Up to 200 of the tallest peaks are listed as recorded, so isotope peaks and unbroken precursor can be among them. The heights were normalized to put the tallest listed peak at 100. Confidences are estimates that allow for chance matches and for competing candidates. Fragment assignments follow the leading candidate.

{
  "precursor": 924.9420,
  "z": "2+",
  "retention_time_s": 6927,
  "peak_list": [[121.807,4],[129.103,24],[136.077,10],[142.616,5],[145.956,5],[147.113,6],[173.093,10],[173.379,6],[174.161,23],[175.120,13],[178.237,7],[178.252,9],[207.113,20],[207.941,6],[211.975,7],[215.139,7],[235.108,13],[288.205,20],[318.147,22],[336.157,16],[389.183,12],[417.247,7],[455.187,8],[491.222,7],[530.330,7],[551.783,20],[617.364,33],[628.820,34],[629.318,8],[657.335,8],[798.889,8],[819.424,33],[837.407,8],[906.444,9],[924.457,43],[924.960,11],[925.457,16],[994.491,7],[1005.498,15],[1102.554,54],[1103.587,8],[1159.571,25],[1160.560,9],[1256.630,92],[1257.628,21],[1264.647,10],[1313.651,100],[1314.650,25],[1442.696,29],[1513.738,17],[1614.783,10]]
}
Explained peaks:
imm. Y	136.077
internal TA	173.093
y1	175.120
a2	207.113
b2	235.108
y2	288.205
b3-H2O	318.147
b3	336.157
b4-H2O	389.183
y3	417.247
y4	530.330
y9^2	551.783
y5	617.364
y11^2	628.820
y11^2 13C	629.318
y12^2	657.335
y15-H2O^2	798.889
y7	819.424
y8	1005.498
y9	1102.554
y10	1159.571
y11	1256.630
y11 13C	1257.628
y12	1313.651
y12 13C	1314.650
y13	1442.696
y14	1513.738
y15	1614.783
Proposed peptide: AYTAEGPGPWSDSLEIR
Estimated probability: 0.99
Mods: none
Calculated monoisotopic mass: 1847.8690 Da
Error: +0.2 ppm
Backbone bonds with an ion: 14 of 16
Source protein: Fibronectin type-III domain-containing protein (let-805, Q9UB28)
Residues: 3220-3236
Residues whose order the peaks leave open: A1-Y2, S11-D12

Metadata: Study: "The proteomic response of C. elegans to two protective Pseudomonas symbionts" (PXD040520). Species: Caenorhabditis elegans. Digestion was done with trypsin. Acquired on Orbitrap Fusion Lumos with HCD.